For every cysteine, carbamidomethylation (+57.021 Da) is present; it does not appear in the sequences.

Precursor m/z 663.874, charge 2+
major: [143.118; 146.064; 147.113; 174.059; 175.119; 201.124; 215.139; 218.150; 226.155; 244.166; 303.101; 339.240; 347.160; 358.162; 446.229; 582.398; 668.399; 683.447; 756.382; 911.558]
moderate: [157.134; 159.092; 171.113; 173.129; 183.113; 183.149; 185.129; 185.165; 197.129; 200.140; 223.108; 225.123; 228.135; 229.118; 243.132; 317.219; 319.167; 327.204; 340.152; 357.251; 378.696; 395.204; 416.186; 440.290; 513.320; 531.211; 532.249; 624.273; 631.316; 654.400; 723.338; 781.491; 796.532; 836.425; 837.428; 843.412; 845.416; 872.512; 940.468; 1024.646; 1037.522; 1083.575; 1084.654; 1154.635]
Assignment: [Acetyl]-MELDLTPKLPK
Reliability: very strong
Theoretical neutral mass: 1325.7265 Da
Share of listed intensity explained: 47%
Cleavages seen: 9 of 10
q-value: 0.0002
Residues whose order the peaks leave open: P7-K8
Assignments:
| m/z | ion |
|---|---|
| 147.113 | y1 +K |
| 244.166 | y2 +P |
| 357.251 | y3 +L |
| 582.398 | y5 +PK |
| 683.447 | y6 +T |
| 796.532 | y7 +L |
| 911.558 | y8 +D |
| 1024.646 | y9 +L |
| 174.059 | b1 +[Acetyl]-M |
| 303.101 | b2 +E |
| 416.186 | b3 +L |
| 531.211 | b4 +D |
| 1083.575 | b9 |
| 226.155 | y2-H2O |
| 339.240 | y3-H2O |
| 146.064 | a1 |
| 327.204 | internal-TPK |
| 340.152 | internal-ELD-H2O |
| 358.162 | internal-ELD |
| 440.290 | internal-LTPK |

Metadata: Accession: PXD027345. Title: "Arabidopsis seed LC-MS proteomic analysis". organism=Arabidopsis thaliana. Experimental condition: strain: Columbia-0; material: germinating seeds; genotype: wild type; extract: total protein, chloroform/methanol precipitation, tryptic digest. Peptides were generated by digestion with trypsin. Spectra from Q Exactive HF, fragmentation method HCD.